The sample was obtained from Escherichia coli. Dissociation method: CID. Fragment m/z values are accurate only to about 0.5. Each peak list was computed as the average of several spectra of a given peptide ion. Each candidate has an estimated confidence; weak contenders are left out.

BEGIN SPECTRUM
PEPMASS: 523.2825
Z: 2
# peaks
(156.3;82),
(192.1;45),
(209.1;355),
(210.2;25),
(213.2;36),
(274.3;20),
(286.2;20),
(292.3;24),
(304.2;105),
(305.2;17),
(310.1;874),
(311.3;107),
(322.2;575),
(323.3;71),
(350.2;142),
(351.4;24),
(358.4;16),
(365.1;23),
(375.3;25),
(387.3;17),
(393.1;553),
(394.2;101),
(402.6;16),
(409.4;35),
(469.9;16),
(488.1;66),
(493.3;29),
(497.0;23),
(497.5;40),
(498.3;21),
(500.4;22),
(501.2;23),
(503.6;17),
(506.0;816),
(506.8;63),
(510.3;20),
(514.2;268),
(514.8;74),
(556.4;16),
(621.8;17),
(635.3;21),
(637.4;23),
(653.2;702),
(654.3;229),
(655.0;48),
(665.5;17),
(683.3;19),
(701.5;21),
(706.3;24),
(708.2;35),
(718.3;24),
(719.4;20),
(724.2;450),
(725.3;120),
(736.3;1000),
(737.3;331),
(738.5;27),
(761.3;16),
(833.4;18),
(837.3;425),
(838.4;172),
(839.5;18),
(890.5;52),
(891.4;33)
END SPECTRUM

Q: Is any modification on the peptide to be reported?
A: No reportable modification.

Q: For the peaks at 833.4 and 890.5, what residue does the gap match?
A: The spacing comes out at 57.1. That corresponds to glycine (G), residue mass 57.0.

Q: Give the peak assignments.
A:
- y1 +H, 156.3
- y2 +G, 213.2
- y3 +P, 310.1
- y6 +PFV, 653.2
- y7 +A, 724.2
- y8 +L, 837.3
- b2 +AH, 209.1
- b3 +L, 322.2
- b4 +A, 393.1
- b6 +PF, 637.4
- b7 +V, 736.3
- b8 +P, 833.4
- b9 +G, 890.5
- y6-H2O, 635.3
- y7-H2O, 706.3
- b3-H2O, 304.2
- b4-H2O, 375.3
- b7-H2O, 718.3
- a4, 365.1
- prec-H2O^2, 514.2
- b4 isotope, 394.2
- y6 isotope, 654.3
- y7 isotope, 725.3
- b7 isotope, 737.3
- y8 isotope, 838.4
- b9 isotope, 891.4

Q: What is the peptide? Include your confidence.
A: AHLAPFVPGH
Match confidence: very high, 99%
Other contenders: none close